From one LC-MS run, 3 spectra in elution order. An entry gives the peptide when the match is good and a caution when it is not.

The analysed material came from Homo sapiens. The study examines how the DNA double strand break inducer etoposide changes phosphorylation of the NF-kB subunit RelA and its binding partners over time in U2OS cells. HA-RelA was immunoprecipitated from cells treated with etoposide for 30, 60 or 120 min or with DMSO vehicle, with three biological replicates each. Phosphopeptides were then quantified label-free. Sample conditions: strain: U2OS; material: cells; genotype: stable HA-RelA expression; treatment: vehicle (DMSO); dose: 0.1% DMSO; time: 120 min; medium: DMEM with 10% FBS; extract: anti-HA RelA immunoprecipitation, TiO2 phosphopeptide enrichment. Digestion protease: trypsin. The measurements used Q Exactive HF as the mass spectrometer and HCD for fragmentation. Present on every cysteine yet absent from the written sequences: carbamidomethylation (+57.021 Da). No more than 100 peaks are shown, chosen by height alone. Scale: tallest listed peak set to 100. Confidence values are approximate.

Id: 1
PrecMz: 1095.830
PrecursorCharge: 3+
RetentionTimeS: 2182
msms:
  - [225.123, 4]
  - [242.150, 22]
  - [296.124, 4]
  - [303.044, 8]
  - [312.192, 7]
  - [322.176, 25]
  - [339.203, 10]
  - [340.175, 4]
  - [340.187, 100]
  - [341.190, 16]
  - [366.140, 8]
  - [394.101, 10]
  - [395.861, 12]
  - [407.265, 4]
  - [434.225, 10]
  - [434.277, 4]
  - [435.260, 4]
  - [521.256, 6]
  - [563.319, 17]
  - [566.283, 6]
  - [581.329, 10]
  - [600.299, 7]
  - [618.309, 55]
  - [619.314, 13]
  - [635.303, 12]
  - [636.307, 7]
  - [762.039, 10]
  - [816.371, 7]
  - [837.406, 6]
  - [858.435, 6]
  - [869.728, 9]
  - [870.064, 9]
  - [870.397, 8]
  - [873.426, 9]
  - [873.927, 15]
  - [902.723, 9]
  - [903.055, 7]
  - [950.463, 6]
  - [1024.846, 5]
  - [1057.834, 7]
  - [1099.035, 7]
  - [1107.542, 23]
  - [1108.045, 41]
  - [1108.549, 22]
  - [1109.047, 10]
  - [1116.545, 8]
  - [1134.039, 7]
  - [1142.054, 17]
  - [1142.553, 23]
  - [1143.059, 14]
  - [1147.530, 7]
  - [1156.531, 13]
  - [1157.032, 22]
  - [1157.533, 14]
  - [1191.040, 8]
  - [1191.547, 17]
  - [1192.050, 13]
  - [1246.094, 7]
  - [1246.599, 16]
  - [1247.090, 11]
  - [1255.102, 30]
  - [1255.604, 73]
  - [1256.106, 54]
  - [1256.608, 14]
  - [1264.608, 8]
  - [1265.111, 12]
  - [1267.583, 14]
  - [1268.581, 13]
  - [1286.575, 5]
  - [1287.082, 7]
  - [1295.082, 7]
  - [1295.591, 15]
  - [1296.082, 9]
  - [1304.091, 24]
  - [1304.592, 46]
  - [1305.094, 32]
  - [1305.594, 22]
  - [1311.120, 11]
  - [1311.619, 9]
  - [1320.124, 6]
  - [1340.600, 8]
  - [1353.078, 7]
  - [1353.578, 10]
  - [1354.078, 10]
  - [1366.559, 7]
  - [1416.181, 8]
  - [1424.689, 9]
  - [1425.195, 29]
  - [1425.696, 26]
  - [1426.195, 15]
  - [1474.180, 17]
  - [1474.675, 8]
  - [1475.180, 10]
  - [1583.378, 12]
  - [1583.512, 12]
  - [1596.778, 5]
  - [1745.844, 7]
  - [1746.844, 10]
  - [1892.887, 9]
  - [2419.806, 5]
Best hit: QLPLEPES[Phospho]PSGQVGPRPAPPQEES[Phospho]PSSEAK [90%]
Backbone bonds with an ion: 7 of 29 | Protein: MAP7 domain-containing protein 1 (MAP7D1, Q3KQU3)
Fragment matches: internal-PLE at 340.187, y6 at 618.309, y25-H3PO4^2+ isotope at 1304.592, y22-H3PO4^2+ isotope at 1108.045, y25-H3PO4^2+ 2nd isotope at 1305.094, b3-NH3 at 322.176, y25-H3PO4^2+ at 1304.091, y22-H3PO4^2+ at 1107.542, y22-H3PO4^2+ 2nd isotope at 1108.549, y22^2+ isotope at 1157.032, b2 at 242.150, y25-H3PO4^2+ 3rd isotope at 1305.594, b5-H2O at 563.319, y23-H3PO4^2+ isotope at 1191.547, internal-PLE isotope at 341.190, y17-H3PO4^2+ isotope at 873.927, y22^2+ 2nd isotope at 1157.533, y12-H3PO4 at 1267.583, y22^2+ at 1156.531, y23-H3PO4^2+ 2nd isotope at 1192.050, y12-H3PO4 isotope at 1268.581, y6 isotope at 619.314, b5 at 581.329, y4 at 434.225, y25^2+ 2nd isotope at 1354.078, b3 at 339.203, y25^2+ isotope at 1353.578, y17-H3PO4 isotope at 1746.844, internal-PES[Phospho] at 394.101, y22-H3PO4^2+ 3rd isotope at 1109.047, y17-H3PO4^2+ at 873.426, y23-H3PO4^2+ at 1191.040, y25^2+ at 1353.078, y8-H3PO4 at 816.371, y22-H2O^2+ at 1147.530, y6-H2O at 600.299, y17-H3PO4 at 1745.844, internal-PLEPE at 566.283, y5 at 521.256, b2-NH3 at 225.123, b4-H2O at 434.277, b4-NH3 at 435.260

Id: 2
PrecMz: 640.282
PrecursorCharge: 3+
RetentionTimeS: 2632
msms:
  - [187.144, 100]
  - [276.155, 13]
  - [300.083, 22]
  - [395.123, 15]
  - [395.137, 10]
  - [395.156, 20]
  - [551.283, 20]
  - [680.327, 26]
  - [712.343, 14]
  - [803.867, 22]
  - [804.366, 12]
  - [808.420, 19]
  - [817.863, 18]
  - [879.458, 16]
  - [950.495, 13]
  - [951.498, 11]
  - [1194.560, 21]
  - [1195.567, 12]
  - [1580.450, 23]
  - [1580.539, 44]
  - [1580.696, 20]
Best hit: TLS[Phospho]DDLDEAAKEFQEK [95%]
Backbone bonds with an ion: 7 of 15 | Protein: RNA cytidine acetyltransferase (NAT10, Q9H0A0)
Fragment matches: a2 at 187.144, y5 at 680.327, y14-H3PO4^2+ at 803.867, y10 at 1194.560, y4 at 551.283, y6 at 808.420, y7 at 879.458, y8 at 950.495, y2 at 276.155, y14-H3PO4^2+ isotope at 804.366, y10 isotope at 1195.567, y8 isotope at 951.498

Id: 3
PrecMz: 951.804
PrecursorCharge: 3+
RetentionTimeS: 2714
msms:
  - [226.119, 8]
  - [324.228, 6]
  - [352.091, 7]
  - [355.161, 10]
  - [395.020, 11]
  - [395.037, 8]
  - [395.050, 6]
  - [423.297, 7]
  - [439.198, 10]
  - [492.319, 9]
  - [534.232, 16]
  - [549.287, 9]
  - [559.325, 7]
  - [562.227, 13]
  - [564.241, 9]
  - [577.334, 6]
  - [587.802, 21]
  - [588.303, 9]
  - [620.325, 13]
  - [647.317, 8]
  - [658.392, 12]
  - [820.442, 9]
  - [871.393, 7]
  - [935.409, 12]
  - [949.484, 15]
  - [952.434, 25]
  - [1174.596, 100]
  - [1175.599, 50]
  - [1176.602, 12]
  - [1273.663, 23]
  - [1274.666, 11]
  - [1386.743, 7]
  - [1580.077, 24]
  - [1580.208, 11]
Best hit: SSQNFQTLPSS[Phospho]PLLVPQESLASSEVK [60%]; or SSQNFQTLPS[Phospho]SPLLVPQESLASSEVK [15%]; or SSQNFQT[Phospho]LPSSPLLVPQESLASSEVK [10%]; or something else [15%]
Too few site-determining ions to place the modification firmly.
Protein: Isoform 3 of E3 SUMO-protein ligase ZNF451 (ZNF451, Q9Y4E5-4)
Fragment matches (best match): y11 at 1174.596, y11 isotope at 1175.599, y12 at 1273.663, y11^2+ at 587.802, y9 at 949.484, internal-PSS[Phospho]PL at 562.227, y6 at 620.325, y11 2nd isotope at 1176.602, y12 isotope at 1274.666, internal-PQE at 355.161, y5 at 549.287, y8 at 820.442, y11^2+ isotope at 588.303, b5 at 564.241, internal-PQ at 226.119, y13 at 1386.743, internal-PSS[Phospho] at 352.091, internal-PLLV at 423.297, internal-PLL at 324.228